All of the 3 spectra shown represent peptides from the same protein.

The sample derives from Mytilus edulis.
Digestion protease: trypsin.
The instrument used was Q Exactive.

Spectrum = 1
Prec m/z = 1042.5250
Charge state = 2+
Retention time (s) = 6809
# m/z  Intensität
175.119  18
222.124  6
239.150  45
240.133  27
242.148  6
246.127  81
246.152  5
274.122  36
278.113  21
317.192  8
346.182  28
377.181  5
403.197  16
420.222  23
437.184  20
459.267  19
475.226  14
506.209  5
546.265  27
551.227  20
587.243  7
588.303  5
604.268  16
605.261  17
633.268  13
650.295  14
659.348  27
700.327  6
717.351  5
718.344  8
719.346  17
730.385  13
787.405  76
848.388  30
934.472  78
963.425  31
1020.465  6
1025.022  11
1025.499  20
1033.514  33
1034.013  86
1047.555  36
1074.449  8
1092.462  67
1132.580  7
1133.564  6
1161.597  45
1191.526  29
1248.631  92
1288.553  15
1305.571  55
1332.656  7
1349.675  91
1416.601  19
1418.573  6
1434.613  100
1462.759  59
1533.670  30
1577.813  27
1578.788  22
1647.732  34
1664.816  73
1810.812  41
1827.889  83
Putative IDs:
#1 QKYSDLTSNLFGALAENGR [very high]
Matched peaks: 175.12 -> y1+, 346.18 -> y3+, 475.23 -> y4+, 546.27 -> y5+, 659.35 -> y6+, 730.39 -> y7+, 787.41 -> y8+, 934.47 -> y9+, 1047.56 -> y10+, 1161.60 -> y11+, 1248.63 -> y12+, 1349.68 -> y13+, 1462.76 -> y14+, 1664.82 -> y16+, 1827.89 -> y17+, 420.22 -> b3+, 1332.66 -> y13-NH3+, 239.15 -> b2-H2O+, 240.13 -> b2-NH3+, 403.20 -> b3-NH3+, 604.27 -> b5-H2O+, 605.26 -> b5-NH3+, 717.35 -> b6-H2O+, 718.34 -> b6-NH3+, 1020.47 -> b9-NH3+, 1033.51 -> precursor-H2O++, 1034.01 -> precursor-NH3++, 242.15 -> int. GAL

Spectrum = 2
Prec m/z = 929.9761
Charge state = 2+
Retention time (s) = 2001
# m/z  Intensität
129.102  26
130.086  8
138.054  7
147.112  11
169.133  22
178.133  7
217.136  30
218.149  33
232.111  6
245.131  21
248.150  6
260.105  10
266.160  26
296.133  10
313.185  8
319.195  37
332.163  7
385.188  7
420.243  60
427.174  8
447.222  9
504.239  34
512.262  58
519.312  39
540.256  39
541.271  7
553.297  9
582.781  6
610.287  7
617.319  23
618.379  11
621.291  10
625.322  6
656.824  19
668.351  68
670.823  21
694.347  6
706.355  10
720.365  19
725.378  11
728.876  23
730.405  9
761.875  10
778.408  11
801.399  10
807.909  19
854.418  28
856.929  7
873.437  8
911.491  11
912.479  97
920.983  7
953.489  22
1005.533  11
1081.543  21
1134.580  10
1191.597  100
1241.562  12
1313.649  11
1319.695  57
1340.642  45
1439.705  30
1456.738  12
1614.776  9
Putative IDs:
#1 IMSAHKGEVQC[Carbamidomethyl]VVTTAK [very high]
Matched peaks: 147.11 -> y1+, 218.15 -> y2+, 319.20 -> y3+, 420.24 -> y4+, 519.31 -> y5+, 618.38 -> y6+, 778.41 -> y7+, 1005.53 -> y9+, 1134.58 -> y10+, 1191.60 -> y11+, 1319.70 -> y12+, 1456.74 -> y13+, 728.88 -> y13++, 807.91 -> y15++, 873.44 -> y16++, 245.13 -> b2+, 332.16 -> b3+, 540.26 -> b5+, 668.35 -> b6+, 725.38 -> b7+, 854.42 -> b8+, 953.49 -> b9+, 1081.54 -> b10+, 541.27 -> b10++, 1241.56 -> b11+, 621.29 -> b11++, 1340.64 -> b12+, 670.82 -> b12++, 1439.71 -> b13+, 720.37 -> b13++, 856.93 -> b16++, 129.10 -> y1-H2O+, 130.09 -> y1-NH3+, 385.19 -> b4-H2O+, 761.88 -> b14-H2O++, 217.14 -> a2+, 512.26 -> a5+, 920.98 -> precursor-H2O++, 232.11 -> int. C[Carbamidomethyl]V-CO, 260.11 -> int. C[Carbamidomethyl]V, 266.16 -> int. HK, 296.13 -> int. SAH, 427.17 -> int. MSAH

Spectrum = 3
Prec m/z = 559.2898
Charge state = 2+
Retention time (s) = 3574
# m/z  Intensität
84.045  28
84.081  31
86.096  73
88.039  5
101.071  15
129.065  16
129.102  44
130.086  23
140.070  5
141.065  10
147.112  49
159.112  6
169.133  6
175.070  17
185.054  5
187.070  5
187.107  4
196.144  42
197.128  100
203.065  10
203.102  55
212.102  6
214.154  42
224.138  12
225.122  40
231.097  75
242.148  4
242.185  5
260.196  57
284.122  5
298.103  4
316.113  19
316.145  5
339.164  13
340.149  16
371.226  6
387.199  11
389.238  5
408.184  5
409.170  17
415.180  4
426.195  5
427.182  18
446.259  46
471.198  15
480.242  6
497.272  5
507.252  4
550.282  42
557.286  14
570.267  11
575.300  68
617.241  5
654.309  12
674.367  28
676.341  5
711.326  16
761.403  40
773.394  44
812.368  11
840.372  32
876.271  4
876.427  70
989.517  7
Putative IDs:
#1 QLDSVEGELK [very high]
Matched peaks: 147.11 -> y1+, 260.20 -> y2+, 389.24 -> y3+, 446.26 -> y4+, 575.30 -> y5+, 674.37 -> y6+, 761.40 -> y7+, 876.43 -> y8+, 989.52 -> y9+, 242.15 -> b2+, 129.10 -> y1-H2O+, 130.09 -> y1-NH3+, 242.19 -> y2-H2O+, 371.23 -> y3-H2O+, 557.29 -> y5-H2O+, 224.14 -> b2-H2O+, 225.12 -> b2-NH3+, 339.16 -> b3-H2O+, 340.15 -> b3-NH3+, 426.20 -> b4-H2O+, 427.18 -> b4-NH3+, 654.31 -> b6-H2O+, 711.33 -> b7-H2O+, 840.37 -> b8-H2O+, 101.07 -> a1+, 214.15 -> a2+, 550.28 -> precursor-H2O++, 159.11 -> int. SV-CO, 175.07 -> int. DS-CO, 185.05 -> int. DS-H2O, 187.07 -> int. EG, 187.11 -> int. SV, 203.07 -> int. DS, 298.10 -> int. EGE-H2O, 316.11 -> int. EGE, 415.18 -> int. VEGE, 84.05 -> imm(E-H2O), 84.08 -> imm(K-NH3), 86.10 -> imm(L/I), 88.04 -> imm(D)

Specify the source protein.
Oligomycin sensitivity conferral protein (MEDL_12134, A0A8S3QNZ0).

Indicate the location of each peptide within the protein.
QLDSVEGELK (49-58), QKYSDLTSNLFGALAENGR (95-113), IMSAHKGEVQCVVTTAK (127-143).

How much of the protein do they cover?
A total of 46 of 209 residues (22%).